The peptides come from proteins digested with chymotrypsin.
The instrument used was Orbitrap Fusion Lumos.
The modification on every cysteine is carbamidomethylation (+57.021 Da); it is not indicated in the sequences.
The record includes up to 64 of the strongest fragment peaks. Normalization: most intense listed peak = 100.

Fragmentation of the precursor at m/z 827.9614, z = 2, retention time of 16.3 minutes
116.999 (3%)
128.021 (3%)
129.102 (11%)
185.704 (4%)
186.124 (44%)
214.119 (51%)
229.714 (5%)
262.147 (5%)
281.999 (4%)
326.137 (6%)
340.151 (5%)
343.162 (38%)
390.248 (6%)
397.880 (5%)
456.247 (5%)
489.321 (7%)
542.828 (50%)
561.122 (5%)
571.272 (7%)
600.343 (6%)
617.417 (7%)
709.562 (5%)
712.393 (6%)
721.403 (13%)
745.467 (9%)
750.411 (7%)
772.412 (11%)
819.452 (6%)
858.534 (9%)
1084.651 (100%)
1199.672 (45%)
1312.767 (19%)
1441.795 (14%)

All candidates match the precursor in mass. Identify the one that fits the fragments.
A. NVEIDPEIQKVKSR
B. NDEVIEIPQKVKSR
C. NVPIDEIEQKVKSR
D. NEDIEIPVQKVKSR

It's A: NVEIDPEIQKVKSR.

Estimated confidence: near certain
Assignments:
262.147 → y2
390.248 → y3
489.321 → y4
617.417 → y5
745.467 → y6
1084.651 → y9
542.828 → y9++
1199.672 → y10
600.343 → y10++
1312.767 → y11
1441.795 → y12
721.403 → y12++
214.119 → b2
343.162 → b3
456.247 → b4
571.272 → b5
712.393 → y12-H2O++
326.137 → b3-NH3
186.124 → a2
819.452 → p-NH3++